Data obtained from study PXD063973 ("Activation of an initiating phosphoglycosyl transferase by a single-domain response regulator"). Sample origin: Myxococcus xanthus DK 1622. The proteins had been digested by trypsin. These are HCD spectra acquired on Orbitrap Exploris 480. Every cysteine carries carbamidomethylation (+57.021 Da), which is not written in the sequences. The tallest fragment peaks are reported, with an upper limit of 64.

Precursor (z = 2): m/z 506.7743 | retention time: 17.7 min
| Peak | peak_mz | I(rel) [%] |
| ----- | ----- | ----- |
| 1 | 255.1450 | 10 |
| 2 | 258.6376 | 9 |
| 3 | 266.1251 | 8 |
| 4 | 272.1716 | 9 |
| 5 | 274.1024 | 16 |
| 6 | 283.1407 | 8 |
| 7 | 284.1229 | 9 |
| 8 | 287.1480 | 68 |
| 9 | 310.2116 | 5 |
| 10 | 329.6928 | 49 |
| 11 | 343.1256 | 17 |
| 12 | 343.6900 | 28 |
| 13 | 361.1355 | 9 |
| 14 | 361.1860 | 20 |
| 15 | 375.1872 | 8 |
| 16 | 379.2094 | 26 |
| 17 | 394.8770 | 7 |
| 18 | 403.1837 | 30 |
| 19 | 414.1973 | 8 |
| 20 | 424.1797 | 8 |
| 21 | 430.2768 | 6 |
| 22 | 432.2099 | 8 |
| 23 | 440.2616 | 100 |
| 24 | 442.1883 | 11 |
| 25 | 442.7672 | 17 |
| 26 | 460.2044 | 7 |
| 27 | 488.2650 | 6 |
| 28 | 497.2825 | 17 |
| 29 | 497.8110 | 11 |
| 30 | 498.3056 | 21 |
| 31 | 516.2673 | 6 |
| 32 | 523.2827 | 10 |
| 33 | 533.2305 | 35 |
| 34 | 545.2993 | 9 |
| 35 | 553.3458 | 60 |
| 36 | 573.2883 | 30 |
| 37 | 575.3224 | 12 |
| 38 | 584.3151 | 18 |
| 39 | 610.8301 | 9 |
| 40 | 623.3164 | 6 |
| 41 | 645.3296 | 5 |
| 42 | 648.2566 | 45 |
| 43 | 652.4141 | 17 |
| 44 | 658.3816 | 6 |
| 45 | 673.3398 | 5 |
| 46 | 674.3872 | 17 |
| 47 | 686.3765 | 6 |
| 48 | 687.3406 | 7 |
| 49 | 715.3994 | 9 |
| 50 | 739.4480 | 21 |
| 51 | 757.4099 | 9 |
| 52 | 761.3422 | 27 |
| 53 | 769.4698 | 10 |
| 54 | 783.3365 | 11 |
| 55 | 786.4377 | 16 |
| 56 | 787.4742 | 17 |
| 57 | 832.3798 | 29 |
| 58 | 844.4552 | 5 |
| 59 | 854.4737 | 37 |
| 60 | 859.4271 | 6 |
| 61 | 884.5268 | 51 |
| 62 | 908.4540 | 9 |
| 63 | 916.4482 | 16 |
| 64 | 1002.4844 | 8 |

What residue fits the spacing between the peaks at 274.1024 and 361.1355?
Here the gap is 87.0331, a match for serine (S) with its residue mass of 87.0320.

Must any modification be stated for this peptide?
Modifications to report: none.

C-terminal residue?
The residue is arginine (R).

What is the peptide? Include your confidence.
SADSVLPAPR [secure]

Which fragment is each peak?
y2-NH3: 255.1450
y2: 272.1716
b3: 274.1024
int(VLP): 310.2116
b4-H2O: 343.1256
b4: 361.1355
a5: 432.2099
y4: 440.2616
b5: 460.2044
y5: 553.3458
b6: 573.2883
y6: 652.4141
y7: 739.4480
y8: 854.4737
Likely interfering peptide: HGAHLGIALDGDADR (3+), giving b3 266.1251, y3 361.1860, b4 403.1837, b5 516.2673, y5 533.2305, y6 648.2566, b7 686.3765, b8 757.4099, y7 761.3422, y8 832.3798, y10 1002.4844